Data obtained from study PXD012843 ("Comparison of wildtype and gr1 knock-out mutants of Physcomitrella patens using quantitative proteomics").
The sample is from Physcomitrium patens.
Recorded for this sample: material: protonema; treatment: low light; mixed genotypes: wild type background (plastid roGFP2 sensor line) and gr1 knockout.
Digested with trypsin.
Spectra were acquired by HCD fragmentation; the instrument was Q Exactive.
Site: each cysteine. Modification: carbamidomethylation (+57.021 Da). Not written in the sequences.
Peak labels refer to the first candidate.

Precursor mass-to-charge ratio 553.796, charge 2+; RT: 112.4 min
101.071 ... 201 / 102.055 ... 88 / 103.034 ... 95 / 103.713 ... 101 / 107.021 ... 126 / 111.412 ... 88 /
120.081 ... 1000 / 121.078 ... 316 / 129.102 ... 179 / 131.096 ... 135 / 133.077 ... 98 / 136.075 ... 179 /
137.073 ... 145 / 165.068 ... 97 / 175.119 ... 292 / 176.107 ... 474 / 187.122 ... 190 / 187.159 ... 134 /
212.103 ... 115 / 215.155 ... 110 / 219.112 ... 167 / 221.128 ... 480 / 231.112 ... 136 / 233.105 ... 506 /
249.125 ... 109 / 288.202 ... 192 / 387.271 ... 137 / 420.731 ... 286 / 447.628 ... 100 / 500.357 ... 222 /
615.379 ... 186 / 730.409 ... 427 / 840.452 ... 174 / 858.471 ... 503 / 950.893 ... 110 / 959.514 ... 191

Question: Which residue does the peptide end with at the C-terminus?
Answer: Arginine, R.

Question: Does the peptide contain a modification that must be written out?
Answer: No modifications to list.

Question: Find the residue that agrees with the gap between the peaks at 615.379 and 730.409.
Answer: That is a gap of 115.030, so it matches aspartate (D) (residue mass 115.027).

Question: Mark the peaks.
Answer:
175.119  y1
288.202  y2
387.271  y3
500.357  y4
615.379  y5
730.409  y6
858.471  y7
959.514  y8
249.125  b2
840.452  y7-H2O
420.731  y7-H2O++
231.112  b2-H2O
221.128  a2
101.071  imm Q
120.081  imm F

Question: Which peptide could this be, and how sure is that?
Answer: FTQDDIVLR
Estimated probability: 0.99

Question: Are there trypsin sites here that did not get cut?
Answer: No site was missed.

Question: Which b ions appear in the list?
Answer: b2.